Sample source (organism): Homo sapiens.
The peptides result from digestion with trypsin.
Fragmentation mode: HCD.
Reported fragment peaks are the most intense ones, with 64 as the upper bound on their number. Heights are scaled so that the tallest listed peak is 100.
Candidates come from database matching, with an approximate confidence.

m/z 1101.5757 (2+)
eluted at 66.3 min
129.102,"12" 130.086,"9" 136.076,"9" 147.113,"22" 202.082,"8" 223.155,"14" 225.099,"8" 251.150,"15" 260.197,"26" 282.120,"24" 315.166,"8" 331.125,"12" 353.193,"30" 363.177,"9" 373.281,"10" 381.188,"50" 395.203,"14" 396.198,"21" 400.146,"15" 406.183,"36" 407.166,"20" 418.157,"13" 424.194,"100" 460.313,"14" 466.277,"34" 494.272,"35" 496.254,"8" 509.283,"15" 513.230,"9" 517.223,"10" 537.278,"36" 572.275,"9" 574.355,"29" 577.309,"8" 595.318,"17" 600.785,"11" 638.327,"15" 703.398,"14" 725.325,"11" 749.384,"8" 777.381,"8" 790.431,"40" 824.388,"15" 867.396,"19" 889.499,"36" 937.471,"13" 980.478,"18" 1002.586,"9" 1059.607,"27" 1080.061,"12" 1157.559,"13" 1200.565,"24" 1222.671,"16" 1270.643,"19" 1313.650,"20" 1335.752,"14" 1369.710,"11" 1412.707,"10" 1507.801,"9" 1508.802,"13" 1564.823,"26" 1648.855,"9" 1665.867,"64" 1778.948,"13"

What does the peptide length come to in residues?
The peptide has 21 residues.

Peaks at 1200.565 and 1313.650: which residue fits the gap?
The gap comes to 113.085. The residue that fits is leucine or isoleucine (L/I), residue mass 113.084.

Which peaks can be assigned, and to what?
y1-H2O 129.102
y1-NH3 130.086
immonium Y 136.076
y1 147.113
internal NS 202.082
internal HI-CO 223.155
internal SH 225.099
internal HI 251.150
y2 260.197
internal GSH 282.120
internal NSL 315.166
internal SEN 331.125
y3 373.281
internal GSHI 395.203
a4 396.198
b4-H2O 406.183
internal SENS 418.157
b4 424.194
y4 460.313
a5 509.283
b5 537.278
b11^2+ 572.275
y5 574.355
b12^2+ 600.785
b6 638.327
y6 703.398
y7 790.431
b9 867.396
y8 889.499
b10 980.478
y9 1002.586
y10 1059.607
b12 1200.565
y11 1222.671
b13 1313.650
y12 1335.752
b14 1412.707
y14 1507.801
y14 M+1 1508.802
y15 1564.823
y16-NH3 1648.855
y16 1665.867
y17 1778.948

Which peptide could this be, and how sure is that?
  (carb)-VGSHITGGDIYGIVSENSLIK - 0.99

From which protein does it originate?
V-type proton ATPase catalytic subunit A (ATP6V1A, P38606), residues 143 to 163.